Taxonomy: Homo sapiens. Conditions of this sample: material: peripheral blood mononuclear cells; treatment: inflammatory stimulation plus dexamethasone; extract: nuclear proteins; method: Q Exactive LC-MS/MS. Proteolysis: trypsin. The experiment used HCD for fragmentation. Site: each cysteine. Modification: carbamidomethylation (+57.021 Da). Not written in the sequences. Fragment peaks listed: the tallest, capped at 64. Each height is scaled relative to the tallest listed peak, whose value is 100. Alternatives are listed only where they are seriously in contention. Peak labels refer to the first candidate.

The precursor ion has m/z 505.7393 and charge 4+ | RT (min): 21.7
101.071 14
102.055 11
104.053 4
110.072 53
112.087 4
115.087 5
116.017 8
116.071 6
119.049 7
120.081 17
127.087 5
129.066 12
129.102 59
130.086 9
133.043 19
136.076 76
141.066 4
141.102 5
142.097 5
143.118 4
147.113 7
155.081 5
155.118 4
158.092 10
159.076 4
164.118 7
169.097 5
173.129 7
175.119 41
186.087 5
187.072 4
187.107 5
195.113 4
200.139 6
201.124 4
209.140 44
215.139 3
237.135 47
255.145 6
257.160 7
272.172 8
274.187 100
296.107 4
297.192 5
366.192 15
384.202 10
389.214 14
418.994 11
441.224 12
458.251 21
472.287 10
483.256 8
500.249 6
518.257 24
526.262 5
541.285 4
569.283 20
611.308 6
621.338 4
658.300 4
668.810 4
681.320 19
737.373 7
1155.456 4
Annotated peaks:
y1 +R: 175.12
y2 +V: 274.19
y3 +D: 389.21
y3++: 195.11
y4 +E: 518.26
y5 +Y: 681.32
b2 +HV: 237.14
b3 +F: 384.20
b4 +G: 441.22
b5 +Q: 569.28
b7 +PA: 737.37
y1-NH3: 158.09
y2-NH3: 257.16
y4-H2O: 500.25
b3-H2O: 366.19
a2: 209.14
a5: 541.29
internal PA-CO: 141.10
internal AD-CO: 159.08
internal PA: 169.10
internal GQ: 186.09
internal AD: 187.07
internal AK: 200.14
internal PAK: 297.19
internal PAKAD: 483.26
immonium Q: 101.07
immonium E: 102.06
immonium H: 110.07
immonium R-NH3: 112.09
immonium F: 120.08
immonium C(cam): 133.04
immonium Y: 136.08
Interpretation: HVFGQPAKADQCYEDVR 99%
Modifications: only the fixed ones | Observed mass: 2018.928 Da | Order not shown by the fragments: H1-V2, P6-A7, K8-C12